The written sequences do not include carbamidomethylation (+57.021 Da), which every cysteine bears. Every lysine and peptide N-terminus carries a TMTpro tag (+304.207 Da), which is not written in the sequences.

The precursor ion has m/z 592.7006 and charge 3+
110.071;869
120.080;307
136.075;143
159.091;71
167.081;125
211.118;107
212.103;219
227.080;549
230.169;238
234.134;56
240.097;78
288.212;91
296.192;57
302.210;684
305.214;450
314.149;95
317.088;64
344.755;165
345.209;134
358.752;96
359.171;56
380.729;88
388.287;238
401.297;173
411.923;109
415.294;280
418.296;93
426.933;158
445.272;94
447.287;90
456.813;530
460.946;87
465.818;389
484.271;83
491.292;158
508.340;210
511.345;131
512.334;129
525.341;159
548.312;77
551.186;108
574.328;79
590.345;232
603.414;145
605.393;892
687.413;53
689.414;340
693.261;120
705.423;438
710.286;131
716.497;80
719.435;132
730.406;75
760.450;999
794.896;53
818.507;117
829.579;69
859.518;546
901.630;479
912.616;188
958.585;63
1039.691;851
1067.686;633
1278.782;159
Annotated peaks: 305.214 -> cleaved tag, 418.296 -> b1+, 508.340 -> y2+, 590.345 -> b3+, 605.393 -> y3+, 689.414 -> b4+, 719.435 -> y4+, 760.450 -> b5+, 818.507 -> y5+, 859.518 -> b6+, 958.585 -> b7+
Call: LGDVAVVVNPGK (high)
Mods: only the fixed ones
Molecular formula: C68[13C]14H140N16[15N]4O22
Mass error: -0.1 ppm
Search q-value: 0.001
From protein: Dihydropyrimidinase-related protein 5 (Dpysl5, Q9JHU0)
Position in protein: 493-504
Neutral mass: 1775.080 Da
Stretches of unproven order: G2-D3, G11-K12

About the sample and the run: Sample origin: Rattus norvegicus. Sample conditions: material: primary neurons. Protease for the digest: trypsin. Instrument | Orbitrap Exploris 480. Processing: isotope clusters collapsed and converted to charge 1; other peaks left as measured.